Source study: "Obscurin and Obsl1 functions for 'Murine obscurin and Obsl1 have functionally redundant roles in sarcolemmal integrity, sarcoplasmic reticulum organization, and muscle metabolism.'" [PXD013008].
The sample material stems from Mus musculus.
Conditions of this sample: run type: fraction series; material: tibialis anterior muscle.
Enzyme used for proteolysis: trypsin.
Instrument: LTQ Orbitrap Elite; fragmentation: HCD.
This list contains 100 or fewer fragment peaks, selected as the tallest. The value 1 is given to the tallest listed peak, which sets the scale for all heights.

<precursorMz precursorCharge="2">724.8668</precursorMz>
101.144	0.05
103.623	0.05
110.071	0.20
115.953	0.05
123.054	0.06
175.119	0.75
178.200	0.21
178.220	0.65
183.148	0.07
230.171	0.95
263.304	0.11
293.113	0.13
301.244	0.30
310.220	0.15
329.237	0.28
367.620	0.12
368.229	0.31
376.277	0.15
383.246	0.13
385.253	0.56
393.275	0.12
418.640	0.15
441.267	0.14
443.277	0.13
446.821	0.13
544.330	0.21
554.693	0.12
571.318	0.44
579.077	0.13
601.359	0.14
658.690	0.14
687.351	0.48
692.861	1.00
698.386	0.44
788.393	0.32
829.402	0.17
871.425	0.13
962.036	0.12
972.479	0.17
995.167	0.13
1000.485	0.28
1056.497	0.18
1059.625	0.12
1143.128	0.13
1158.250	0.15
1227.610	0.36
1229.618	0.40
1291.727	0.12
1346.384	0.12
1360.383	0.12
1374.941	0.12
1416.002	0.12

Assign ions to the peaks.
692.861 parent-CH4SO++; 230.171 cleaved tag; 175.119 y(1)+; 385.253 y(3)+; 687.351 b(4)+; 788.393 b(5)+; 368.229 y(3)-NH3+; 301.244 a(1)+; 329.237 b(1)+; 544.330 a(3)+; 871.425 b(6)-CH4SO+; 443.277 b(2)+

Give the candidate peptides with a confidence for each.
- (+229.16)-VNEDTM(+15.99)EPLR (confidence 99%)

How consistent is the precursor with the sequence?
m/z calculated: 724.8663. Resulting error: +0.7 ppm.

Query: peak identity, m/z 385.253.
The m/z 385.253 peak is y(3)+, meaning the last 3 residues (PLR), charge 1+.

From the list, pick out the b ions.
b1, b2, b4 and b5.

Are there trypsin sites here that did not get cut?
No site was missed.